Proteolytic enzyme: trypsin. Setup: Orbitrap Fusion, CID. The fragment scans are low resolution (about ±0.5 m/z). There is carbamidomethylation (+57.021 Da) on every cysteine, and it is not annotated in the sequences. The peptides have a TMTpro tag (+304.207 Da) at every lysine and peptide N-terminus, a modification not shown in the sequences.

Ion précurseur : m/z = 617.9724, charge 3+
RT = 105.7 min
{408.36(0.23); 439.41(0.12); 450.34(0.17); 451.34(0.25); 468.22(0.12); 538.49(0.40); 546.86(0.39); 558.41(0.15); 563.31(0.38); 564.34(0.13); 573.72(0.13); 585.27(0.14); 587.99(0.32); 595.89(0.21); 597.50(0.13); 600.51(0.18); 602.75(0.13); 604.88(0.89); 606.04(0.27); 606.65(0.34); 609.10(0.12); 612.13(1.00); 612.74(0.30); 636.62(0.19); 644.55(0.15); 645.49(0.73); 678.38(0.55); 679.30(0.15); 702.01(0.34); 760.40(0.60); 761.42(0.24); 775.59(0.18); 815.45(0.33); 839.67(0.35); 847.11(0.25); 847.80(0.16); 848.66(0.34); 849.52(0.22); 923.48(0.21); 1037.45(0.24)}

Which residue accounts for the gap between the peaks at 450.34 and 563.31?
Observed 112.97, residue mass 113.08, matched to leucine or isoleucine (L/I).

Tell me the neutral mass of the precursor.
The m/z less the proton mass (1.00728), all multiplied by 3, is 1850.895 Da.

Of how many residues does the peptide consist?
A total of 11 residues.

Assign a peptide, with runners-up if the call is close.
YYEYNHDLFQR
Probability correct: 0.99

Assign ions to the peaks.
y3 (450.34); y4 (563.31); y5 (678.38); y6 (815.45); y6(2+) (408.36); y8(2+) (546.86); b1 (468.22); b3 (760.40); b4 (923.48); b5 (1037.45); b6(2+) (587.99); b7(2+) (645.49); b8(2+) (702.01); b9(2+) (775.59); b10(2+) (839.67); p-H2O(3+) (612.13); y4 M+1 (564.34); y5 M+1 (679.30); b3 M+1 (761.42)

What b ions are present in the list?
b1, b3, b4, b5, b6, b7, b8, b9 and b10.

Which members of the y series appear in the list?
y3, y4, y5, y6 and y8.

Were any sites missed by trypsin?
No.

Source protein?
Protein salvador homolog 1 (SAV1, Q9H4B6), residues 158 to 168.